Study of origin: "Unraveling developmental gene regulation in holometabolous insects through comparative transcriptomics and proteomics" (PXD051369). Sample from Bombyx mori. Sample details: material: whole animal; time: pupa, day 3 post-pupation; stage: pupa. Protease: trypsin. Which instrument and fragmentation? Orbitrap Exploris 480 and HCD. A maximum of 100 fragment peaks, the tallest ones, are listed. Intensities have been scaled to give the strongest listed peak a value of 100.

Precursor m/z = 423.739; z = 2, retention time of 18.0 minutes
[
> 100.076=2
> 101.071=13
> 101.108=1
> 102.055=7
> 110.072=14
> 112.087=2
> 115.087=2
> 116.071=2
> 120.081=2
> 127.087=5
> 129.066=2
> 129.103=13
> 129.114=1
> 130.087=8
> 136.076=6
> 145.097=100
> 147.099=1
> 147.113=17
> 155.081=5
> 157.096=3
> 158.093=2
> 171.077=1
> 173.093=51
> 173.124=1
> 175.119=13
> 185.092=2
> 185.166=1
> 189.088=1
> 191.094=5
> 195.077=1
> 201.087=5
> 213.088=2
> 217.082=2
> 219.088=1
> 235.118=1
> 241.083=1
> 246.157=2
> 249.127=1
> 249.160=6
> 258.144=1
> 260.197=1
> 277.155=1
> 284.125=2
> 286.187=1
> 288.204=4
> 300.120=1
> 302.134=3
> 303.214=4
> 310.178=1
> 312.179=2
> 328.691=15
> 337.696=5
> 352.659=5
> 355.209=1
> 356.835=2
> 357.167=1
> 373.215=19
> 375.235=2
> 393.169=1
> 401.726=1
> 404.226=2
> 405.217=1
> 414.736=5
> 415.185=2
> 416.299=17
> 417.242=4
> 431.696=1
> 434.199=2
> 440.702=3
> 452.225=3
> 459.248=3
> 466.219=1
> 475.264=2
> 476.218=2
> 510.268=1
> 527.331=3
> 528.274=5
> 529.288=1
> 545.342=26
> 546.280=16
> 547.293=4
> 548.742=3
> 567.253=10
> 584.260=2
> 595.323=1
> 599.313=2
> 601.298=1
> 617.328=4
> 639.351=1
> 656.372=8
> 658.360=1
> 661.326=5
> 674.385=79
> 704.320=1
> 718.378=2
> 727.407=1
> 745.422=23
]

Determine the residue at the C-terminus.
Lysine, symbol K.

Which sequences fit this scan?
TAEELRK (prob. 99%)

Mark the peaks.
147.113 → y1 +K
303.214 → y2 +R
416.299 → y3 +L
545.342 → y4 +E
674.385 → y5 +E
337.696 → y5++
745.422 → y6 +A
373.215 → y6++
173.093 → b2 +TA
302.134 → b3 +E
129.103 → y1-H2O
130.087 → y1-NH3
286.187 → y2-NH3
527.331 → y4-H2O
656.372 → y5-H2O
328.691 → y5-H2O++
727.407 → y6-H2O
155.081 → b2-H2O
284.125 → b3-H2O
145.097 → a2
414.736 → prec-H2O++
201.087 → int AE
101.108 → imm K
102.055 → imm E
112.087 → imm R-NH3
129.114 → imm R
Likely also present: SPDAAGATR (2+), giving y1 175.119, b2 185.092, b3 300.120, y4 404.226, y5 475.264, y7 661.326